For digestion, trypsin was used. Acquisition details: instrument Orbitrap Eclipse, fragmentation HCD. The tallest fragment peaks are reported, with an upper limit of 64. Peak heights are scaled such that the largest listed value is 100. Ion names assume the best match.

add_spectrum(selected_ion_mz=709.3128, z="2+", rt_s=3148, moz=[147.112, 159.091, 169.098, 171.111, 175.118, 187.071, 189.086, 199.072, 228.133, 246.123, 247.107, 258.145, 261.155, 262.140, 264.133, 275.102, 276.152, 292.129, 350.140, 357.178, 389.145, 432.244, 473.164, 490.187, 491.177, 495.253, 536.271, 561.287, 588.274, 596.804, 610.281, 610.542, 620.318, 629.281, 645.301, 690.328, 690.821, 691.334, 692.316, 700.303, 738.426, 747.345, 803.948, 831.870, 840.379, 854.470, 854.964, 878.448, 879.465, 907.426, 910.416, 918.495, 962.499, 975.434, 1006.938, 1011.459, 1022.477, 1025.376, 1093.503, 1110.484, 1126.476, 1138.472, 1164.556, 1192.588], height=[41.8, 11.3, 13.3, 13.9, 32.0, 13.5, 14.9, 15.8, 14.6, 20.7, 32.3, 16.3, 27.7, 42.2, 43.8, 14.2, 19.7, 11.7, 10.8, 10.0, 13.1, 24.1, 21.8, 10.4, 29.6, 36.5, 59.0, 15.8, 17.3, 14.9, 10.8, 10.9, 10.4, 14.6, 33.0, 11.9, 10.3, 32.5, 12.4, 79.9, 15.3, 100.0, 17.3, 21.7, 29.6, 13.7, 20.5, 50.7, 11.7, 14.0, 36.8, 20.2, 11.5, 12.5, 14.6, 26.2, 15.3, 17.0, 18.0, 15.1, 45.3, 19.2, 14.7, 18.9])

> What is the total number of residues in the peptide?
Peptide length = 12 residues.

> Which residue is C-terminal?
Aspartate, symbol D.

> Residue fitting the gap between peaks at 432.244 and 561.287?
Gap 129.043: glutamate (E), residue mass 129.043.

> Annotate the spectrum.
262.14 y2, 432.24 y4, 561.29 y5, 690.33 y6, 747.35 y7, 910.42 y8, 1011.46 y9, 1126.48 y10, 292.13 b2, 275.10 b2-NH3, 389.15 b3-H2O, 490.19 b4-H2O, 491.18 b4-NH3, 1025.38 b9-H2O, 1138.47 b10-H2O, 264.13 a2, 700.30 precursor-H2O^2

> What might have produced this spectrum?
QYDTYGEEGLKD
Confidence: 90%